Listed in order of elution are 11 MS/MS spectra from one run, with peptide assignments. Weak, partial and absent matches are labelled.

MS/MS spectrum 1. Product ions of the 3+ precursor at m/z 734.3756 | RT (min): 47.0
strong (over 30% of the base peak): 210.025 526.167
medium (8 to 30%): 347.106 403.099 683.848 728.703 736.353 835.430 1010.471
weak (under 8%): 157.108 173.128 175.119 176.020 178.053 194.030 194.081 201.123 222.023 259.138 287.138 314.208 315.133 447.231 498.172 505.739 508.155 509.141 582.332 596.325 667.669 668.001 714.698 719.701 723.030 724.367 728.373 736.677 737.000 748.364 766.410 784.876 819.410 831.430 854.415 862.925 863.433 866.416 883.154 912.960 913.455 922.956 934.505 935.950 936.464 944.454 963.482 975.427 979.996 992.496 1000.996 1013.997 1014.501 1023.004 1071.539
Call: SLLYSDVTR[Methyl]PGGNMYTTRR
Probability correct: 0.15
Next best: SLLYSD[Methyl]VTRPGGNMYTTRR (prob. 0.15); SLLYSDVTRPGGNMYTTR[Methyl]R (prob. 0.05)
The site of the modification is ambiguous.
Observed mass: 2200.105 Da
Explained peaks for the leading candidate:
728.703  prec-NH3^3
175.119  y1
728.373  prec-H2O^3
668.001  y17^3 M+1
201.123  b2
173.128  a2
944.454  y16^2
1014.501  b18^2 M+1
1000.996  y17^2
863.433  y15^2 M+1
314.208  b3
1013.997  b18^2
992.496  y17-NH3^2
862.925  y15^2
157.108  y1-H2O
667.669  y17^3
935.950  b17^2
819.410  y14^2
854.415  y15-NH3^2

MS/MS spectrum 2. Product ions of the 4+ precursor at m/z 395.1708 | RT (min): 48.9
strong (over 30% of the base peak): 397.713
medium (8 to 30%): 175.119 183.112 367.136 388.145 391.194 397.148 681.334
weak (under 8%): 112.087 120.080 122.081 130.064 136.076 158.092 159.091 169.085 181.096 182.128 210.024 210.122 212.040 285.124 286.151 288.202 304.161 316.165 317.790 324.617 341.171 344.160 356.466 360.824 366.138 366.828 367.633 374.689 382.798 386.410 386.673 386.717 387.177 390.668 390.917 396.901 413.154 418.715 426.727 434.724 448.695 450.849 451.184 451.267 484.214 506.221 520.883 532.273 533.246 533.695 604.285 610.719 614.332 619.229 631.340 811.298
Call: QVLGNDYIMDSER and a calcium ion in place of two protons (+37.947 Da), position not fixed by the fragments
Probability correct: 0.90
Observed mass: 1576.654 Da
Explained peaks:
175.119  y1
391.194  y3
136.076  immonium Y
448.695  y7-NH3^2
506.221  y4
619.229  y10^2
304.161  y2
286.151  y2-H2O
390.668  prec-H2O^4
390.917  prec-NH3^4
158.092  y1-NH3
112.087  immonium R-NH3
811.298  b7-NH3
210.122  b2-H2O
610.719  y10-NH3^2
533.695  y8^2

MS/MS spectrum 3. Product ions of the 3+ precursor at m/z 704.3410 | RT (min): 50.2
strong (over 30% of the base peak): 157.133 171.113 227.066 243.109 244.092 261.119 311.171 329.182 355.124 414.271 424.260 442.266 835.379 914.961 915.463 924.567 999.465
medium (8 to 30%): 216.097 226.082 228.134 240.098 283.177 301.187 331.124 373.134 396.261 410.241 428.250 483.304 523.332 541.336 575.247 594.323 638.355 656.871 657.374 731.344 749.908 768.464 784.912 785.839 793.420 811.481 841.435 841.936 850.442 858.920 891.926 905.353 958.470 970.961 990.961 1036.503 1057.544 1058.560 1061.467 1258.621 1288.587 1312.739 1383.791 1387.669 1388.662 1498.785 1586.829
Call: LGGTIVNIRPYQADSNEQN + a sodium ion in place of a proton (+21.982 Da) (site open)
Probability correct: 0.90
Observed mass: 2110.001 Da
Explained peaks:
244.092  y2-NH3
329.182  b4
243.109  y2-H2O
311.171  b4-H2O
261.119  y2
924.567  b9
171.113  b2
424.260  b5-H2O
835.379  y14^2
414.271  a5
442.266  b5
999.465  y18^2
749.908  b14^2
657.374  b12^2 M+1
850.442  b16^2
523.332  b6-H2O
793.420  b15^2
841.936  b16-NH3^2
301.187  a4
228.134  b3
970.961  y17^2
541.336  b6
656.871  b12^2
1312.739  b12
768.464  b8
1498.785  b14
784.912  b15-NH3^2
428.250  int TIVN
216.097  int GGT
483.304  int VNIR
785.839  y13^2
891.926  y15^2
990.961  y18-NH3^2
841.435  b16-H2O^2
638.355  b7-NH3
575.247  int PYQAD
1383.791  b13

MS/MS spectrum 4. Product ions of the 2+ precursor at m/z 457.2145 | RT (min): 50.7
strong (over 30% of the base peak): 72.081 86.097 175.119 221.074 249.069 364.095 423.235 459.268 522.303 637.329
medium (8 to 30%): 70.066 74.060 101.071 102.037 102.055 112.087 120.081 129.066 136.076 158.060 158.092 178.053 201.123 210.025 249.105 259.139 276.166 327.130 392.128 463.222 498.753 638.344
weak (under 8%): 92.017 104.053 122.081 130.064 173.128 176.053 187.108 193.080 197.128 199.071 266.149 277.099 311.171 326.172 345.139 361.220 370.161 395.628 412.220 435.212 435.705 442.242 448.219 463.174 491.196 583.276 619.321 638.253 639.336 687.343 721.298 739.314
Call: no confident match
Observed mass: 912.414 Da

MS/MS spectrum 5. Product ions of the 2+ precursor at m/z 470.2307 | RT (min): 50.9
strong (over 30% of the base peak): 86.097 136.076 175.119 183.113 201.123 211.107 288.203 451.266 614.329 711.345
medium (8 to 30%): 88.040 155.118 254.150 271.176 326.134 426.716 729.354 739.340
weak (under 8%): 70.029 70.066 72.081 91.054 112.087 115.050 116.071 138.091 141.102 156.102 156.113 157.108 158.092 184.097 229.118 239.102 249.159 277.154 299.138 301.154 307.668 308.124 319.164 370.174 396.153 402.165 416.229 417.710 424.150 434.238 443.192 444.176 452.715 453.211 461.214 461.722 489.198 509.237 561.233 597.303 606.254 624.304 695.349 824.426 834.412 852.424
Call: DLD[Dehydrated]YYLR
Probability correct: 0.85
Molecular formula: C44H62N10O13; Observed mass: 938.447 Da
Explained peaks:
201.123  a2
136.076  immonium Y
614.329  y4
451.266  y3
711.345  y5
175.119  y1
288.203  y2
86.097  immonium L/I
211.107  b2-H2O
88.040  a1
326.134  b3
271.176  y2-NH3
229.118  b2
307.668  y4^2
158.092  y1-NH3
424.150  int D[Dehydrated]YY
597.303  y4-NH3
434.238  y3-NH3
112.087  immonium R-NH3
249.159  int YL-CO
489.198  b4
461.722  prec-NH3^2
308.124  b3-H2O
157.108  y1-H2O
277.154  int YL
824.426  y6

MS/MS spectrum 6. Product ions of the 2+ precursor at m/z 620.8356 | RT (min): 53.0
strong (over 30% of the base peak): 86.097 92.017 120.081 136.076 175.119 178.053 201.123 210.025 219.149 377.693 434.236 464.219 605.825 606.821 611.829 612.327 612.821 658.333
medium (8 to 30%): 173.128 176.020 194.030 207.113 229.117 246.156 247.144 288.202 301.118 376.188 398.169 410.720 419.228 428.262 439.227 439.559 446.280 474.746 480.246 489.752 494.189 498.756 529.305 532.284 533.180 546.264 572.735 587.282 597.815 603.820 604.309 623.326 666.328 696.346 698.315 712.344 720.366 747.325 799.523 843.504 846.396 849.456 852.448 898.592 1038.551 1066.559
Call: FVELGQVSAIR with a sodium ion in place of a proton (+21.982 Da) (unlocalised)
Probability correct: 0.90
Observed mass: 1239.657 Da
Explained peaks:
175.119  y1
86.097  immonium L/I
219.149  a2
612.327  prec-NH3^2
120.081  immonium F
611.829  prec-H2O^2
428.262  y4-H2O
446.280  y4
247.144  b2
398.169  b3
1066.559  b10
843.504  y8
288.202  y2

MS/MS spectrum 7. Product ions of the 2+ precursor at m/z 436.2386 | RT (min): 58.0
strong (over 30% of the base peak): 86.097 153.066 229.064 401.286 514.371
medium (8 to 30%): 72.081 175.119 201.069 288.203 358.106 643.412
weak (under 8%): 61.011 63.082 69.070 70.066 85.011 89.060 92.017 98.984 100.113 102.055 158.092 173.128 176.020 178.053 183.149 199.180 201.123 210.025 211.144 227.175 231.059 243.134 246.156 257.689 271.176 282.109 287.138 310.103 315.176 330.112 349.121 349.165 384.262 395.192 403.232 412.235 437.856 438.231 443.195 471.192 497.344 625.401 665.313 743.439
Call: D[Dehydrated]MEIILR
Probability correct: 0.90
Molecular formula: C38H66N10O11S; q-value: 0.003; Observed mass: 870.463 Da
Explained peaks:
229.064  b2
514.371  y4
401.286  y3
86.097  immonium L/I
175.119  y1
288.203  y2
358.106  b3
643.412  y5
201.069  a2
271.176  y2-NH3
625.401  y5-H2O
199.180  int II-CO
471.192  b4
330.112  a3
227.175  int II
497.344  y4-NH3
102.055  immonium E
384.262  y3-NH3
158.092  y1-NH3
243.134  int EI
443.195  a4
257.689  y4^2

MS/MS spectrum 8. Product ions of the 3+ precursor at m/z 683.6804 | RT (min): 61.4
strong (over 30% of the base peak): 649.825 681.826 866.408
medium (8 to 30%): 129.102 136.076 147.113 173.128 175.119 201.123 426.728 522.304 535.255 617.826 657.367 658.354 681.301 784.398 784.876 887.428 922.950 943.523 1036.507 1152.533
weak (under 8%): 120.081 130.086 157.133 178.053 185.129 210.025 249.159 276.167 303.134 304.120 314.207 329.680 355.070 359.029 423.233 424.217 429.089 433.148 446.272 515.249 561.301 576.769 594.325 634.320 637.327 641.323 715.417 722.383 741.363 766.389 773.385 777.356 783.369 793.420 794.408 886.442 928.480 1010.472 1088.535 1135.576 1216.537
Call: ALTDNAQSLVN[Deamidated]GAAQAVYNK
Probability correct: 0.85
Molecular formula: C87H141N25O32; Observed mass: 2048.019 Da
Explained peaks:
147.113  y1
129.102  y1-H2O
1036.507  y10
136.076  immonium Y
157.133  a2
130.086  y1-NH3
1135.576  y11
424.217  y3
793.420  y7
515.249  b5
185.129  b2
594.325  y5
783.369  b8-H2O
722.383  y6

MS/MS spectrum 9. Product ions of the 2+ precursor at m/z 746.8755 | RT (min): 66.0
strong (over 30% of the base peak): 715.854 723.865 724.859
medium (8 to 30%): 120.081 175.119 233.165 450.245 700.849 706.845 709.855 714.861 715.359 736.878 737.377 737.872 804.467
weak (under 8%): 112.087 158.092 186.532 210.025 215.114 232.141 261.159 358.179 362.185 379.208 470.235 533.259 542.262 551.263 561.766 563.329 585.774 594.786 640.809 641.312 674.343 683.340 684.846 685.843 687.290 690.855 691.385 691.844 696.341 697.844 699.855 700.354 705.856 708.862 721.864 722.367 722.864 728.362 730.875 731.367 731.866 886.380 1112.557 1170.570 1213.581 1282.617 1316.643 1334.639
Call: FLSSTELQIAFGR with an aluminium ion in place of three protons (+23.958 Da) (unlocalised)
Probability correct: 0.90
Observed mass: 1491.736 Da
Explained peaks:
737.872  prec-H2O^2
450.245  y4
233.165  a2
175.119  y1
120.081  immonium F
804.467  y7
379.208  y3
232.141  y2
563.329  y5
261.159  b2
691.385  y6
470.235  y8-H2O^2
112.087  immonium R-NH3
215.114  y2-NH3
362.185  y3-NH3
158.092  y1-NH3

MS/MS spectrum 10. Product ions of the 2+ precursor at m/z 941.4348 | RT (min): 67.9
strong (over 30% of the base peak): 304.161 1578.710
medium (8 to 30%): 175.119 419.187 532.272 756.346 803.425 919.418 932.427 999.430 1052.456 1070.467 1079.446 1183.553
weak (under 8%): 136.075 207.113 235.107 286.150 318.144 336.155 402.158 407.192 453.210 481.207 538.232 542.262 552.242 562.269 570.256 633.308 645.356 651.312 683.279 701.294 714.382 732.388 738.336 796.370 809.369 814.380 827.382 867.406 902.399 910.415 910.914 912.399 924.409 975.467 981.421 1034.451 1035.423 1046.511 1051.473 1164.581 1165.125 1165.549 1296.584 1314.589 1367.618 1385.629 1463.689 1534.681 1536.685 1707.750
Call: YATYAMLAGDASILDER with a sodium ion in place of a proton (+21.982 Da); the site is not settled
Probability correct: 0.90
Observed mass: 1880.855 Da
Explained peaks:
304.161  y2
1578.710  b15
175.119  y1
803.425  y7
1079.446  b10
419.187  y3
932.427  prec-H2O^2
532.272  y4
286.150  y2-H2O
336.155  b3
318.144  b3-H2O
235.107  b2
136.075  immonium Y
1707.750  b16
683.279  b6-H2O
732.388  y6
407.192  int ATYA
796.370  b7-H2O
552.242  b5-H2O
645.356  y5
481.207  b4-H2O
207.113  a2
570.256  b5
867.406  b8-H2O
701.294  b6
714.382  y6-H2O
814.380  b7
1051.473  y10-NH3
542.262  a5
402.158  y3-NH3
1463.689  b14

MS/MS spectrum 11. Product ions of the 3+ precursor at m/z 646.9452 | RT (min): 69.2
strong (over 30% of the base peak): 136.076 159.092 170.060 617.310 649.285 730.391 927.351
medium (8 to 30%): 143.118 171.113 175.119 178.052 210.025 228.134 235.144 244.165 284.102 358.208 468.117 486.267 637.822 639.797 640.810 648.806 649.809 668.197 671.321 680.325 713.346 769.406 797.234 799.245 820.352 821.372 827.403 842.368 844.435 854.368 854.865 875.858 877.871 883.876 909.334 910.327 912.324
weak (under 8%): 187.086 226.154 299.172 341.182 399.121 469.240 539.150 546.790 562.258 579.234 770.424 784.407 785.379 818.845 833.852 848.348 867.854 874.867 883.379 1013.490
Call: VAENAEELWNLMQNPK with an iron(III) ion in place of three protons (+52.911 Da); the site is not settled
Probability correct: 0.90
Observed mass: 1937.814 Da
Explained peaks:
159.092  immonium W
617.310  y5
730.391  y6
244.165  y2
844.435  y7
171.113  b2
143.118  a2
875.858  y14-H2O^2
486.267  y4
358.208  y3
827.403  y7-NH3
469.240  y4-NH3
341.182  y3-NH3
226.154  y2-H2O
1013.490  y8-NH3

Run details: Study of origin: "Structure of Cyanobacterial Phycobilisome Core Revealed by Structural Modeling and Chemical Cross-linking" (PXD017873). The sample analysed here came from Synechocystis sp. PCC 6803 substr. GT-S. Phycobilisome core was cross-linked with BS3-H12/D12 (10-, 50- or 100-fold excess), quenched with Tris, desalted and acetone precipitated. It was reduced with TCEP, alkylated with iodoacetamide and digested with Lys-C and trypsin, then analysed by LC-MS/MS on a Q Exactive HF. Sample details: treatment: BS3 chemical cross-linking. Digestion was done with trypsin. The mass spectrometer used for acquisition was Q Exactive HF.